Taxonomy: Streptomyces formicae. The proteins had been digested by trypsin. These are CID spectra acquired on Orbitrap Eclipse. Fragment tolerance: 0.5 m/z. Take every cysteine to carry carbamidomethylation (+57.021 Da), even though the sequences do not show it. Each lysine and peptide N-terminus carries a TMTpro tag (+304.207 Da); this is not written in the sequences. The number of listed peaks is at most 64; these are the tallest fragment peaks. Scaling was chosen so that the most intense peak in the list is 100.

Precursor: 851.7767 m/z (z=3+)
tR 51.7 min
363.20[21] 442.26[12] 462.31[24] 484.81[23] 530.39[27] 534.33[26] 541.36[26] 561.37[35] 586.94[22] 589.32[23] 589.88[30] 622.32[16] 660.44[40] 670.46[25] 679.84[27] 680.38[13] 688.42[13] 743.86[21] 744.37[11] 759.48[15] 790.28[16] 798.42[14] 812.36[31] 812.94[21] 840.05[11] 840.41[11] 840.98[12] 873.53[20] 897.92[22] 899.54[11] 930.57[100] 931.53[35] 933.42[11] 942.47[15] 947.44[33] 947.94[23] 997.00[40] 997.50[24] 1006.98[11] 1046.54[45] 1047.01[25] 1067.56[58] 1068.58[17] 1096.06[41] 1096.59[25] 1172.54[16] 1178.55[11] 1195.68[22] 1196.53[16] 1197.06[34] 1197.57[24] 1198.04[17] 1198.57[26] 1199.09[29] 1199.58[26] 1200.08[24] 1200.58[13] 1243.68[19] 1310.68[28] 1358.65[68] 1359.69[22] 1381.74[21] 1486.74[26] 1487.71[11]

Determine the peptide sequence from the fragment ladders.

Precursor at m/z 851.7767 and 3+, hence neutral mass 2552.308 Da.

y series from the C-terminal end, starting value H2O + H+ (19.018):
y ion 363.20: +344.18 = a gap, not read here
y ion 462.31: +99.11 = V
y ion 561.37: +99.06 = V
y ion 660.44: +99.07 = V
y ion 759.48: +99.04 = V
y ion 873.53: +114.05 = N
y ion 930.57: +57.04 = G
y ion 1067.56: +136.99 = H
y ion 1195.68: +128.12 = Q
y ion 1310.68: +115.00 = D
y ion 1381.74: +71.06 = A
From the last y ion to the whole peptide (MH+): 1171.58 = a gap, not read here

Stepping through the b ions from the N-terminus, beginning from a proton (1.007):
b1 442.26: +441.25 = H with the terminal +304.21
b2 541.36: +99.10 = V
b3 670.46: +129.10 = E
b5 899.54: +229.08 = a gap that may be D + N, or Q + T (this step gives no order)
b7 1172.54: +273.00 = a gap that may be C(+57.02) + L/I, or S + W (this step gives no order)
b8 1243.68: +71.14 = A
b9 1358.65: +114.97 = D
b10 1486.74: +128.09 = Q

Together the steps give HVE[gap 229.08][gap 273.00]ADQHGNVVVV[gap 344.18], with each open stretch written as its mass.

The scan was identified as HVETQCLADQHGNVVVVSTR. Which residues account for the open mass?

TQ weighs 229.106, for the gap of 229.08.
C(cam)L weighs 273.115, for the gap of 273.00.
STR weighs 344.181, for the gap of 344.18.
Peptide mass: 2552.309 Da (calculated).

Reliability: 0.99
Fragment assignments:
  363.20 y3
  442.26 b1
  462.31 y4
  530.39 b6^2
  534.33 y10^2
  541.36 b2
  561.37 y5
  586.94 b7^2
  622.32 b8^2
  660.44 y6
  670.46 b3
  679.84 b9^2
  743.86 b10^2
  759.48 y7
  812.36 b11^2
  840.98 b12^2
  873.53 y8
  897.92 b13^2
  899.54 b5
  930.57 y9
  931.53 y9 isotope
  942.47 y17^2
  947.44 b14^2
  997.00 b15^2
  1006.98 y18^2
  1046.54 b16^2
  1067.56 y10
  1068.58 y10 isotope
  1096.06 b17^2
  1172.54 b7
  1195.68 y11
  1196.53 y11 isotope
  1243.68 b8
  1310.68 y12
  1358.65 b9
  1359.69 b9 isotope
  1381.74 y13
  1486.74 b10
  1487.71 b10 isotope